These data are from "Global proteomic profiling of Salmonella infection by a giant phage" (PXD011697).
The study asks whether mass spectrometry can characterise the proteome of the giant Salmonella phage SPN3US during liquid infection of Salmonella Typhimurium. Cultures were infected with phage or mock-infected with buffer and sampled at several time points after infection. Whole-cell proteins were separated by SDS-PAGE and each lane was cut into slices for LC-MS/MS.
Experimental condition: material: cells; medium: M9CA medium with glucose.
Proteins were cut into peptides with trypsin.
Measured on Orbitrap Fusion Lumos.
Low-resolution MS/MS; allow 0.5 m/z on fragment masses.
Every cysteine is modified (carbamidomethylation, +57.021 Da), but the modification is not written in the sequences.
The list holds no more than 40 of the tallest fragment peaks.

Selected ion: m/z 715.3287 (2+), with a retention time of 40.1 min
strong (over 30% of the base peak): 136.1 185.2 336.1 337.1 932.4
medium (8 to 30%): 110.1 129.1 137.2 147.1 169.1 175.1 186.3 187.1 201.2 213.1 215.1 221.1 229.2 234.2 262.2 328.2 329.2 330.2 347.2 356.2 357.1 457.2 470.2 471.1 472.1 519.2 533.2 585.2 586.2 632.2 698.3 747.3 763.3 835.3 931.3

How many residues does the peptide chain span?
Its length is 13 residues.

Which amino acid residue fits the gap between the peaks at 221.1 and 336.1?
The residue mass of aspartate (D) is 115.0, which matches the gap of 115.0.

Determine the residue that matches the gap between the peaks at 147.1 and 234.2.
That is a gap of 87.1, so it matches serine (S) (residue mass 87.0).

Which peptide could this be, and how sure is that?
* YGDYPATEADLSK (confidence 99%)

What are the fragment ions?
129.1 (y1-H2O) | 147.1 (y1) | 221.1 (b2) | 234.2 (y2) | 329.2 (y3-H2O) | 336.1 (b3) | 347.2 (y3) | 471.1 (a4) | 533.2 (y5) | 763.3 (y7) | 931.3 (y9)

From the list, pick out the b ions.
b2 and b3.

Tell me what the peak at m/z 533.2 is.
The peak at m/z 533.2 is y5: the last 5 residues (ADLSK), charge 1+.